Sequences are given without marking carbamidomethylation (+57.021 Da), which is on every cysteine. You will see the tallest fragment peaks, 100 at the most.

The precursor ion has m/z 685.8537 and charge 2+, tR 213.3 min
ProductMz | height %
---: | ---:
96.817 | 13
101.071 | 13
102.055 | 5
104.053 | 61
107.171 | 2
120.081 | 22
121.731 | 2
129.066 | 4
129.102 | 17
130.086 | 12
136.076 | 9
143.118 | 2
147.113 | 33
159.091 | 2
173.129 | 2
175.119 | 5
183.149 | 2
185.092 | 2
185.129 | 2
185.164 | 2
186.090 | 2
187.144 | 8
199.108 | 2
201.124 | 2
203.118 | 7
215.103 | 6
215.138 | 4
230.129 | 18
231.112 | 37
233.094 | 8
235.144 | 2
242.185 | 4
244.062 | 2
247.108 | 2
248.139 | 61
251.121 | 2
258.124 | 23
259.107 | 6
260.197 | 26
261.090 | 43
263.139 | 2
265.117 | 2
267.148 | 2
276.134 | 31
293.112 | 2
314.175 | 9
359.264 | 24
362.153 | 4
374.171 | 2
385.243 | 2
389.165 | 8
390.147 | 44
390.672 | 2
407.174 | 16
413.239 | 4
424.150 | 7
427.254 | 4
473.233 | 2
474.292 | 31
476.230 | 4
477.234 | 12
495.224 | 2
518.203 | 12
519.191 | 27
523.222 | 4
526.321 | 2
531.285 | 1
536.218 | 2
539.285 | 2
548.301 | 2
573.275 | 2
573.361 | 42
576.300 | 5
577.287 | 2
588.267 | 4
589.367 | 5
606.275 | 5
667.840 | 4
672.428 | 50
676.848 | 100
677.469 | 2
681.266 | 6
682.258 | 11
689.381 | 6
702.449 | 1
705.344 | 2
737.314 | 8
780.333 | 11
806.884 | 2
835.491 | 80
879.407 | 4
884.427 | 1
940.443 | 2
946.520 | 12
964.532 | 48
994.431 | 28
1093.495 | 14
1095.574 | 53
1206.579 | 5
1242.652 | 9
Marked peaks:
y1 +K 147.113
y2 +L 260.197
y3 +V 359.264
y4 +D 474.292
y5 +V 573.361
y6 +V 672.428
y7 +Y 835.491
y8 +E 964.532
y9 +M 1095.574
y10 +F 1242.652
b2 +QF 276.134
b3 +M 407.174
b4 +E 536.218
y1-H2O 129.102
y1-NH3 130.086
y2-H2O 242.185
y8-H2O 946.520
y9-H2O^2 539.285
b2-H2O 258.124
b2-NH3 259.107
b3-H2O 389.165
b3-NH3 390.147
b4-H2O 518.203
b4-NH3 519.191
b5-H2O 681.266
b5-NH3 682.258
b6-H2O 780.333
b7-H2O 879.407
b8-H2O 994.431
b9-H2O 1093.495
b10-H2O 1206.579
a1 101.071
a2 248.139
parent-H2O^2 676.848
internal VD 215.103
internal ME-CO 233.094
internal YV-CO 235.144
internal ME 261.090
internal YV 263.139
internal EY-CO 265.117
internal EY 293.112
internal VVDV 413.239
internal MEY 424.150
internal VDVL 427.254
internal YVVD 477.234
internal MEYV 523.222
Imm-E 102.055
Imm-M 104.053
Imm-F 120.081
Imm-Y 136.076
Proposed peptide: QFMEYVVDVLK
Reliability: 99%
Mods: none | Precursor error: -1.7 ppm | Share of listed intensity explained: 84% | Cleavages seen: 10 of 10 | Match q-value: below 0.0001 | Stretches of unproven order: none

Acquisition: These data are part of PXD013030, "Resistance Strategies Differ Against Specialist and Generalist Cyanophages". The sample: organism: Synechococcus; treatment: uninfected. Peptides were generated by digestion with trypsin. These are HCD spectra acquired on Q Exactive.